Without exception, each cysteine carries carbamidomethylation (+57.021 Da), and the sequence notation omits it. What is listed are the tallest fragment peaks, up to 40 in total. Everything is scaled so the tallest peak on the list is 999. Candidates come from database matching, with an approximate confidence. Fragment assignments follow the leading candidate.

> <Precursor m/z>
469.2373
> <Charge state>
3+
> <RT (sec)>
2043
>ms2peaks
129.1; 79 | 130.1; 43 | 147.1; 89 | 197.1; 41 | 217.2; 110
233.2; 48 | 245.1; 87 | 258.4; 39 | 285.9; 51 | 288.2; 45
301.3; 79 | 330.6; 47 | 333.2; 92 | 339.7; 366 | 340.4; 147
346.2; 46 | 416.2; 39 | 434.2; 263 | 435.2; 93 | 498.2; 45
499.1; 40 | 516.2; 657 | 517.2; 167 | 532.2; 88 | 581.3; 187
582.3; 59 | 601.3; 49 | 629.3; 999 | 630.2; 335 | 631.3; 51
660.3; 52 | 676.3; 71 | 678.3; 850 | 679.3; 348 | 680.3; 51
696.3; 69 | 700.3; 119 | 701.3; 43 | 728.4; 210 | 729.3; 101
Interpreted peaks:
  147.1 y(1)
  333.2 y(3)
  434.2 y(4)
  581.3 y(5)
  678.3 y(6)
  339.7 y(6)++
  516.2 b(4)
  629.3 b(5)
  728.4 b(6)
  129.1 y(1)-H2O
  416.2 y(4)-H2O
  660.3 y(6)-H2O
  498.2 b(4)-H2O
  601.3 a(5)
  435.2 y(4) isotope
  517.2 b(4) isotope
  582.3 y(5) isotope
  630.2 b(5) isotope
  679.3 y(6) isotope
  729.3 b(6) isotope
Call: ERDDLVPFTGEK
Assignment confidence: firm
Modifications: none; Elemental formula: C61H96N16O22; Calculated mass: 1404.6885 Da; Matched intensity: 79%; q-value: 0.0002; From protein: Tropomodulin-4 (TMOD4, Q9NZQ9); Order taken from the database: E1-D4, G10-E11

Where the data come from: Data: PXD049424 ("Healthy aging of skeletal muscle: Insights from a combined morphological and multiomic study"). Species: Homo sapiens. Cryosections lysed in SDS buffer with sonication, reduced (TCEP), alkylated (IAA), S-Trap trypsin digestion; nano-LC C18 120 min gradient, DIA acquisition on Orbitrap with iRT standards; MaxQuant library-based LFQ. The digestion used trypsin. Data were collected with HCD fragmentation on Orbitrap Fusion Lumos. Expect fragment mass errors of up to 0.5 m/z.